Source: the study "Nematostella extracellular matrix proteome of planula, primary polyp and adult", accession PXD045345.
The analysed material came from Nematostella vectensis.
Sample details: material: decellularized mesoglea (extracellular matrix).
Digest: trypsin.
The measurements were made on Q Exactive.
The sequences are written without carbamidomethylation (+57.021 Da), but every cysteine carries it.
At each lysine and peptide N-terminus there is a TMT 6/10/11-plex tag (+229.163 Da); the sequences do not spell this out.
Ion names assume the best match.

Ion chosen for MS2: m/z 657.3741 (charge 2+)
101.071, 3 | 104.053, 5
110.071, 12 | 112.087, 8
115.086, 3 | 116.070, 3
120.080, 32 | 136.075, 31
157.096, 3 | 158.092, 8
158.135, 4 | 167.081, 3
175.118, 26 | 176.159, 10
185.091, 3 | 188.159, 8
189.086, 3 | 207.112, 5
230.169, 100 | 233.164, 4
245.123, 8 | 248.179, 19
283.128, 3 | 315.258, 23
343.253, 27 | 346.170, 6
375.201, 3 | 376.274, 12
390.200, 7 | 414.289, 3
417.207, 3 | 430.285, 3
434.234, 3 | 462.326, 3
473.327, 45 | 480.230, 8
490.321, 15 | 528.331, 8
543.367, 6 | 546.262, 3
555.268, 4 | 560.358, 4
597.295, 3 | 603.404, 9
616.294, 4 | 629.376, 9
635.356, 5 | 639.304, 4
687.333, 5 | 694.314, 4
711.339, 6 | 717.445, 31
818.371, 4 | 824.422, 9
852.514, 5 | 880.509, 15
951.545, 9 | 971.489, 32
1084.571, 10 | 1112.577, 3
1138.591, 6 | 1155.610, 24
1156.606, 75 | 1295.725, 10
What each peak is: y1 = 175.118 | y4 = 434.234 | y5 = 597.295 | y6 = 711.339 | y7 = 824.422 | y8 = 971.489 | b1 = 343.253 | b2 = 490.321 | b3 = 603.404 | b4 = 717.445 | b5 = 880.509 | b6 = 951.545 | y1-NH3 = 158.092 | y2-NH3 = 245.123 | y3-NH3 = 346.170 | y4-NH3 = 417.207 | y6-NH3 = 694.314 | a1 = 315.258 | a2 = 462.326 | a5 = 852.514 | int FLN = 375.201 | Imm-R-NH3 = 112.087 | Imm-F = 120.080 | Imm-Y = 136.075 | tag ion = 230.169
Candidate: IFLNYATSR
Conf.: 0.99
Modifications: only the fixed ones
Mass error: -0.4 ppm
Intensity explained: 54%
Bonds covered: 7 of 8
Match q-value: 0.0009
Source protein: Endothelin-converting enzyme 1 (NEMVEDRAFT_v1g105766, A7S632)
Precursor neutral mass: 1312.734 Da